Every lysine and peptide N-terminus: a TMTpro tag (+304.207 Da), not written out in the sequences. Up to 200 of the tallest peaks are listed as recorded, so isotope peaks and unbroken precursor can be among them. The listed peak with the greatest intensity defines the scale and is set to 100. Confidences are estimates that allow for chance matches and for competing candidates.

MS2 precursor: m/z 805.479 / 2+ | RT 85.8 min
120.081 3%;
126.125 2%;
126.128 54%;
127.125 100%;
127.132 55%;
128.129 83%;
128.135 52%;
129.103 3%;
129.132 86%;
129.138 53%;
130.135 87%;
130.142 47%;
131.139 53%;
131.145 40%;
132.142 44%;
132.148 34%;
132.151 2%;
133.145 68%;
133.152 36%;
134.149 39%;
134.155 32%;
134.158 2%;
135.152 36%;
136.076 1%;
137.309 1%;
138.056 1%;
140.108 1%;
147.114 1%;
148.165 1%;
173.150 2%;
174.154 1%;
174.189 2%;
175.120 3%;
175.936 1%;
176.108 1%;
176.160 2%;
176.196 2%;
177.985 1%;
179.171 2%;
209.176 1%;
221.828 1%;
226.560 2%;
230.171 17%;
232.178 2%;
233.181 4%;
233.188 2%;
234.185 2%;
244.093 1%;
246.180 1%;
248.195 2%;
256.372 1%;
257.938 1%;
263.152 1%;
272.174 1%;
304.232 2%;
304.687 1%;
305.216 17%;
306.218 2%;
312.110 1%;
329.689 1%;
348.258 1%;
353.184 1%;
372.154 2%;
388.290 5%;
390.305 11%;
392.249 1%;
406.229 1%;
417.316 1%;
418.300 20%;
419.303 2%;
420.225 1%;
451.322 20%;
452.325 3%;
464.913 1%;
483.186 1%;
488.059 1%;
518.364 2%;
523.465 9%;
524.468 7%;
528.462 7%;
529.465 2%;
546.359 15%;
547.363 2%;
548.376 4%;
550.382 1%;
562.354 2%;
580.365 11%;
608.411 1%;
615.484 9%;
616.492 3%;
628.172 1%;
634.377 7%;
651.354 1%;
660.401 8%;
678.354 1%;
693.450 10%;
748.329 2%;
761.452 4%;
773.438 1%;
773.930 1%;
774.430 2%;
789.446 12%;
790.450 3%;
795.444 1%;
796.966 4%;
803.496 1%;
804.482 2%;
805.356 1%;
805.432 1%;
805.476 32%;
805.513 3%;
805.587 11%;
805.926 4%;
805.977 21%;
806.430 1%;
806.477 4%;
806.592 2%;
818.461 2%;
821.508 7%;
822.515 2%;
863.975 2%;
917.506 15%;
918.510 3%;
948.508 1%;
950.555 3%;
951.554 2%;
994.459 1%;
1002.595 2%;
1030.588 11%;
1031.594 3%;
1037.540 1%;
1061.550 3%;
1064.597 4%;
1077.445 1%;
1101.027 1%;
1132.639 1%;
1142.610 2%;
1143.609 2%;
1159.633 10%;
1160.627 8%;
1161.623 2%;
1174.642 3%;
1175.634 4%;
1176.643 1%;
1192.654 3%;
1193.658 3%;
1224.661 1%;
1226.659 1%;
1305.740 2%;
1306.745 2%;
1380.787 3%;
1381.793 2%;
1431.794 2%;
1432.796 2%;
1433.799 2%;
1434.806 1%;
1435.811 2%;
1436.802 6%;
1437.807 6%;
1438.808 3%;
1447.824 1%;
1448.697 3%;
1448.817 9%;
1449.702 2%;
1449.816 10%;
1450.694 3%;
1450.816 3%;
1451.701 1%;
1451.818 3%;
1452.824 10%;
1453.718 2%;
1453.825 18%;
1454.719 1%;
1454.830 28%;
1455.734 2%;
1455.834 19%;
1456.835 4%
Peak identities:
y1 451.322
y2 580.365
y3 693.450
y4 821.508
y5 950.555
y6 1064.597
y7 1192.654
b1 418.300
b2 546.359
b3 660.401
b4 789.446
b5 917.506
b6 1030.588
b7 1159.633
y2-H2O 562.354
y4-H2O 803.496
y7-H2O 1174.642
y7-NH3 1175.634
b7-NH3 1142.610
a1 390.305
a2 518.364
a4 761.452
a6 1002.595
p-NH3^2+ 796.966
p^2+ 805.476
QNE internal 372.154
cleaved tag 305.216
reporter ion 126.125
reporter ion 126.128
reporter ion 127.125
reporter ion 127.132
reporter ion 128.129
reporter ion 128.135
reporter ion 129.132
reporter ion 129.138
reporter ion 130.135
reporter ion 130.142
reporter ion 131.139
reporter ion 131.145
reporter ion 132.142
reporter ion 132.148
reporter ion 132.151
reporter ion 133.145
reporter ion 133.152
reporter ion 134.149
reporter ion 134.155
reporter ion 134.158
reporter ion 135.152
cleaved tag 13C 306.218
b1 13C 419.303
y1 13C 452.325
b2 13C 547.363
b4 13C 790.450
y4 13C 822.515
b5 13C 918.510
y5 13C 951.554
b6 13C 1031.594
b7-NH3 13C 1143.609
b7 13C 1160.627
b7 13C2 1161.623
y7-NH3 13C 1176.643
y7 13C 1193.658
Plausible peptides:
1. LQNEQLEK: 0.99
Chemical formula: C58[13C]14H122N14[15N]4O22; Monoisotopic mass: 1608.9332 Da; Matched intensity: 77%; Cleavages seen: 7 of 7; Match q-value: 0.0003; Protein: Nucleoprotein TPR (Tpr, F6ZDS4); Taxon: Mus musculus; Measured neutral mass: 1608.943 Da; Residues whose order the peaks leave open: none

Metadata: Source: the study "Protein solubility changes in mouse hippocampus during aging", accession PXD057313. Source species: Mus musculus. Recorded for this sample: run type: fraction series; material: hippocampus; fraction: 40. Protein cleavage by trypsin. Instrument: Orbitrap Exploris 480 (fragmentation by HCD).